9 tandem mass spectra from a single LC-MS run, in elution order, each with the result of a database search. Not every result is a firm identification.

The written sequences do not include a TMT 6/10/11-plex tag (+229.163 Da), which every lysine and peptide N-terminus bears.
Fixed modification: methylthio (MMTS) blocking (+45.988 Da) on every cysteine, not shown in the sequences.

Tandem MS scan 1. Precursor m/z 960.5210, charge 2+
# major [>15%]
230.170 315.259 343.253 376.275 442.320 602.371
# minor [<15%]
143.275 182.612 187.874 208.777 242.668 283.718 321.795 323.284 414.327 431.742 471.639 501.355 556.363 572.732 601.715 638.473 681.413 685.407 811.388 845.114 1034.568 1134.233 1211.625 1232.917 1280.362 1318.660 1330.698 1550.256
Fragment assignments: {"intact tag": 230.170, "y3": 602.371, "b1": 343.253, "y1": 376.275, "a1": 315.259, "b2": 442.320, "b3": 556.363, "b4": 685.407, "y7": 1034.568, "b10": 1318.660, "a2": 414.327}
Assignment: IVNENSTTTEPEK (confidence 99%)
Modifications: only the fixed ones
Backbone bonds with an ion: 7 of 12
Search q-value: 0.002
Source protein: non-specific serine/threonine protein kinase (SLK, G1SIX1)
Species: Oryctolagus cuniculus
Observed mass: 1919.027 Da

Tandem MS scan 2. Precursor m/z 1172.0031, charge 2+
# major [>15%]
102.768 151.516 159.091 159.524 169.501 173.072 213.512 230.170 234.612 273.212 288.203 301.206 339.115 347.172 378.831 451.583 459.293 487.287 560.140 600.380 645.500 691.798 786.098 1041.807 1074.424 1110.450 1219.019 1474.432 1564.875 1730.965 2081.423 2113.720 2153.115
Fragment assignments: {"intact tag": 230.170, "b1": 301.206, "W immonium": 159.091, "y2": 288.203, "b2": 487.287, "b8": 1110.450, "a2": 459.293, "a1": 273.212}
Assignment: AWSTGNCDSGGDEWGQELR (confidence 60%)
Observed mass: 2341.992 Da

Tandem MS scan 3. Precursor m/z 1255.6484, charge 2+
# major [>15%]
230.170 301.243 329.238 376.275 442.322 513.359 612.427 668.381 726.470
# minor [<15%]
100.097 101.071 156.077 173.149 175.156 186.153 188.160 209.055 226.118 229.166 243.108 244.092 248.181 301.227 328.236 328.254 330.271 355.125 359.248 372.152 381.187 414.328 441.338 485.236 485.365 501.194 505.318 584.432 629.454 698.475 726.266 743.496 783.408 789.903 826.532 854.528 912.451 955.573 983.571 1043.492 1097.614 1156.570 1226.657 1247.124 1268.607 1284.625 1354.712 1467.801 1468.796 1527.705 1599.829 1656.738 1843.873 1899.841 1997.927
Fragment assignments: {"intact tag": 230.170, "b1": 329.238, "b3": 513.359, "b2": 442.322, "y1": 376.275, "a1": 301.243, "y3": 668.381, "b4": 612.427, "b5": 726.470, "y2": 505.318, "y6": 1043.492, "y4": 783.408, "y5": 912.451, "b6": 854.528, "a3": 485.365, "b9": 1226.657, "y7": 1156.570, "b7": 983.571, "int. NQE": 372.152, "y8": 1284.625, "b10": 1354.712, "a4": 584.432, "a2": 414.328, "prec-NH3^2": 1247.124, "y10": 1527.705, "b8": 1097.614, "a6": 826.532, "int. NQ": 243.108, "b11 13C": 1468.796, "a7": 955.573, "int. QENE": 501.194, "int. NEQL": 485.236, "a5": 698.475, "y14": 1997.927, "b11": 1467.801, "Q immonium": 101.071, "y1-NH3": 359.248, "int. EN": 244.092}
Assignment: VLAVNQENEQLMEDYEK (confidence 99%)
Modifications: only the fixed ones
Backbone bonds with an ion: 16 of 16
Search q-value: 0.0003
Source protein: Actinin alpha 1 (ACTN1, A0A5F9D1F7)
Species: Oryctolagus cuniculus
Observed mass: 2509.282 Da

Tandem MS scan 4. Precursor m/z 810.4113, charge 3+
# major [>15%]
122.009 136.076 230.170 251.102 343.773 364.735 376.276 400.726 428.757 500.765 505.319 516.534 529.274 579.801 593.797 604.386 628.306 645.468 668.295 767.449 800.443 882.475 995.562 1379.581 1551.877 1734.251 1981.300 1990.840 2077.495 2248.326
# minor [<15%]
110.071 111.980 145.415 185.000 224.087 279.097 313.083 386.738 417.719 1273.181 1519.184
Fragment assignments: {"b9^2": 593.797, "y2": 505.319, "y1": 376.276, "intact tag": 230.170, "Y immonium": 136.076, "y5": 882.475, "b5^2": 400.726, "b10^2": 668.295, "y3": 604.386, "y4": 767.449, "b8^2": 529.274, "int. DY-CO": 251.102, "b7^2": 500.765, "b5": 800.443, "y6": 995.562, "int. DY": 279.097}
Assignment: LRGEDAEGECVIDYVEK (confidence 99%)
Modifications: only the fixed ones
Backbone bonds with an ion: 11 of 16
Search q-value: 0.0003
Source protein: 10-formyltetrahydrofolate dehydrogenase (ALDH1L1, G1T8P1)
Species: Oryctolagus cuniculus
Observed mass: 2428.212 Da

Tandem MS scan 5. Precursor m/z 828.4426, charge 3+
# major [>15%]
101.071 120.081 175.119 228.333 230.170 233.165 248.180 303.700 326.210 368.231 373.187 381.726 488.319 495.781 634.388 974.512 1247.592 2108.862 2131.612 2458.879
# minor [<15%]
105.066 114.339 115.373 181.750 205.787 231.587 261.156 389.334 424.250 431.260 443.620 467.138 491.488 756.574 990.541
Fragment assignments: {"F immonium": 120.081, "b5^2": 381.726, "b7^2": 495.781, "intact tag": 230.170, "b4": 634.388, "y1": 175.119, "y4": 488.319, "Q immonium": 101.071, "y8": 974.512, "b3^2": 261.156, "b6^2": 431.260, "b2": 424.250}
Assignment: HGPIQVEFVSADLEEDIISR (confidence 99%)
Modifications: only the fixed ones
Backbone bonds with an ion: 9 of 19
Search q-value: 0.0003
Source protein: protein-tyrosine-phosphatase (PTPRM, A0A5F9DC92)
Species: Oryctolagus cuniculus
Observed mass: 2482.306 Da

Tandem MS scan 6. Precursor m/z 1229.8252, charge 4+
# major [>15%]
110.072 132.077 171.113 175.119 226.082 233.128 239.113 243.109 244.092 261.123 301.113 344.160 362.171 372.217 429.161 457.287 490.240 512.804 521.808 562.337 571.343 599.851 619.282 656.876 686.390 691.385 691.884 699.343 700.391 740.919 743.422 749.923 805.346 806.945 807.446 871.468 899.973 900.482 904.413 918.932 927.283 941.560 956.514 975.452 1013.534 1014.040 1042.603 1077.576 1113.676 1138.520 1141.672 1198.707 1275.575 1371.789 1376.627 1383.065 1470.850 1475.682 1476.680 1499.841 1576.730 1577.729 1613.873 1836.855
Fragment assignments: {"b11^2": 700.391, "y8": 975.452, "y9": 1138.520, "y15": 1836.855, "y11": 1376.627, "y6": 805.346, "H immonium": 110.072, "b10^2": 656.876, "b15^2 13C": 900.482, "y10": 1275.575, "y15^2": 918.932, "y1": 175.119, "y7": 904.413, "b14^2": 871.468, "b13^2 13C": 807.446, "b9^2": 599.851, "int. PTDD": 429.161, "b15^2": 899.973, "b17^2 13C": 1014.040, "int. PY-CO": 233.128, "int. PYT": 362.171, "b6": 941.560, "b4": 743.422, "int. NQ": 243.109, "int. GL": 171.113, "int. PYT-H2O": 344.160, "b11-NH3^2": 691.884, "b8": 1141.672, "b11-H2O^2": 691.385, "y3": 490.240, "b13^2": 806.945, "y12 13C": 1476.680, "int. PY": 261.123, "b12^2": 749.923, "b8^2": 571.343, "b12-H2O^2": 740.919, "a8": 1113.676, "int. NE": 244.092, "y12": 1475.682, "y4": 619.282, "b7^2": 521.808, "b17^2": 1013.534, "y13 13C": 1577.729, "b9": 1198.707, "int. NEG": 301.113, "b4^2": 372.217, "b16^2": 956.514, "int. TH": 239.113, "int. NE-H2O": 226.082, "y13": 1576.730, "b8-H2O^2": 562.337, "b7-H2O^2": 512.804, "b7": 1042.603, "int. PYTVTH": 699.343, "b18^2": 1077.576}
Assignment: VREEVVTVGNSVNEGLNQPTDDSCFDPYTVTHYAVGEEWER (confidence 90%)
Modifications: only the fixed ones
Backbone bonds with an ion: 26 of 40
Observed mass: 4915.272 Da

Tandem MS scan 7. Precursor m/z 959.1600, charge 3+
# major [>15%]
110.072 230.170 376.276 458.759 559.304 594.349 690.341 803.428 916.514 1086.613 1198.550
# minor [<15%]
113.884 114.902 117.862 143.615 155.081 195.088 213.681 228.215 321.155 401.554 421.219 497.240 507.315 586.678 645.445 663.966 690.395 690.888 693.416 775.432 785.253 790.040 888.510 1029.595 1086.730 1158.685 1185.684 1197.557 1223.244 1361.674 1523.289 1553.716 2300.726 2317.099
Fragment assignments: {"H immonium": 110.072, "b7": 916.514, "b6": 803.428, "intact tag": 230.170, "b5": 690.341, "b9": 1086.613, "y3": 594.349, "y1": 376.276, "b4": 559.304, "b8": 1029.595, "y4": 693.416, "y8": 1197.557, "int. HG": 195.088, "a6": 775.432, "b10": 1185.684, "y2": 507.315, "b12^2": 690.395, "y12": 1553.716, "int. GP": 155.081}
Assignment: AGSNMLLIGVHGPTTPCEEVSMK (confidence 99%)
Modifications: only the fixed ones
Backbone bonds with an ion: 14 of 22
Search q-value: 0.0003
Source protein: Filamin-B (FLNB, Q9MZD2)
Species: Oryctolagus cuniculus
Observed mass: 2874.458 Da

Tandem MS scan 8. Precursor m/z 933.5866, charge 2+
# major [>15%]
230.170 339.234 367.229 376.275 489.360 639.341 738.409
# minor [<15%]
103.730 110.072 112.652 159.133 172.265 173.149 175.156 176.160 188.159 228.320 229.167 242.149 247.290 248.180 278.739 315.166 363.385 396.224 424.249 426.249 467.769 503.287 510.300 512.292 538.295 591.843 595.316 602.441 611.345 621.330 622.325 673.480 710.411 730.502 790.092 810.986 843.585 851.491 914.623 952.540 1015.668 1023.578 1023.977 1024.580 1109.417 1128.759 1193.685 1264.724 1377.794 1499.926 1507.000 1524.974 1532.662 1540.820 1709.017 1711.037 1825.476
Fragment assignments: {"intact tag": 230.170, "y1": 376.275, "b1": 367.229, "y2": 489.360, "b5": 738.409, "b4": 639.341, "a1": 339.234, "b3": 538.295, "y5": 730.502, "y3": 602.441, "y8": 1015.668, "b6": 851.491, "H immonium": 110.072, "a4": 611.345, "y6": 843.585, "b7-H2O^2": 467.769, "b11": 1264.724, "y7": 914.623, "y4": 673.480, "b2": 424.249, "b7": 952.540, "a5": 710.411, "y9": 1128.759, "b8 13C": 1024.580, "b8^2": 512.292, "b12": 1377.794, "b8": 1023.578, "a3": 510.300, "b4-H2O": 621.330, "y13": 1499.926, "b8-H2O^2": 503.287, "b10": 1193.685, "int. NTV": 315.166, "int. ALG": 242.149}
Assignment: HGNTVLTALGAILK (confidence 99%)
Modifications: only the fixed ones
Backbone bonds with an ion: 13 of 13
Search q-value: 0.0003
Source protein: Myoglobin (MB, P02170)
Species: Oryctolagus cuniculus
Observed mass: 1865.159 Da

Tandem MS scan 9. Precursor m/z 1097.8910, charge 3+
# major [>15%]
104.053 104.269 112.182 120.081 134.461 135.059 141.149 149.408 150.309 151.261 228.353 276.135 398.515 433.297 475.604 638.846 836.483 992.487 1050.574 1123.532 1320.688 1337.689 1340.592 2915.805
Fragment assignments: {"b6": 992.487, "F immonium": 120.081, "y5": 836.483, "y2": 433.297, "int. FQ": 276.135, "y7": 1050.574, "b7": 1123.532, "y10": 1337.689, "y10-NH3": 1320.688, "M immonium": 104.053}
Assignment: LQENYDMESVFQQLGMVDVFQQGK (confidence 90%)
Modifications: only the fixed ones
Backbone bonds with an ion: 6 of 23
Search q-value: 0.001
Source protein: Serpin family B member 9 (SERPINB9, G1SN70)
Species: Oryctolagus cuniculus
Observed mass: 3290.651 Da

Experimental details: The sample was prepared from Oryctolagus cuniculus. Proteins were digested with trypsin. The instrument in this experiment was Q Exactive; ions were fragmented by HCD.